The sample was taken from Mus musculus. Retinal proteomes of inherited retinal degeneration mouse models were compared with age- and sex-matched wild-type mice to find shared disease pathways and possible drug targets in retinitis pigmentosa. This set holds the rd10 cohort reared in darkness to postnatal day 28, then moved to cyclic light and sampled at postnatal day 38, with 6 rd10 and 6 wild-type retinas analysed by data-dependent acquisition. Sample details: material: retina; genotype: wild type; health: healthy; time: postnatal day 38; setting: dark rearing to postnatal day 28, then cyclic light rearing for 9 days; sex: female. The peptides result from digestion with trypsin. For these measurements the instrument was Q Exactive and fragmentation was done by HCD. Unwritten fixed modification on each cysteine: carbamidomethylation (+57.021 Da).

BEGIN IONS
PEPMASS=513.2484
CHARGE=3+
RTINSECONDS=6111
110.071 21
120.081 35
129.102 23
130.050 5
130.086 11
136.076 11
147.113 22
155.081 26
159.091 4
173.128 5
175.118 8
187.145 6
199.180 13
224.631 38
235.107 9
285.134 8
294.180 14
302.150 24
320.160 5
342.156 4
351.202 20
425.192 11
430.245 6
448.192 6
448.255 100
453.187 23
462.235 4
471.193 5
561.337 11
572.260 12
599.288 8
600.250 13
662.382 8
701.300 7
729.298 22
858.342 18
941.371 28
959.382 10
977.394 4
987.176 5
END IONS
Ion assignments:
147.113,y1
294.180,y2
351.202,y3
448.255,y4
224.631,y4++
561.337,y5
662.382,y6
471.193,b4
977.394,b8
129.102,y1-H2O
130.086,y1-NH3
430.245,y4-H2O
453.187,b4-H2O
600.250,b5-H2O
729.298,b6-H2O
858.342,b7-H2O
959.382,b8-H2O
155.081,int(PG)
285.134,int(FH)
302.150,int(PGF)
342.156,int(GFH)
110.071,Imm-H
120.081,Imm-F
Putative peptide: EGFHFEETLPGFK (confident, 99%)
Molecular formula: C73H100N16O21
Calculated monoisotopic mass: 1536.7249 Da
Cleavages seen: 7 of 12
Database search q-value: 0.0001
Organism: Mus musculus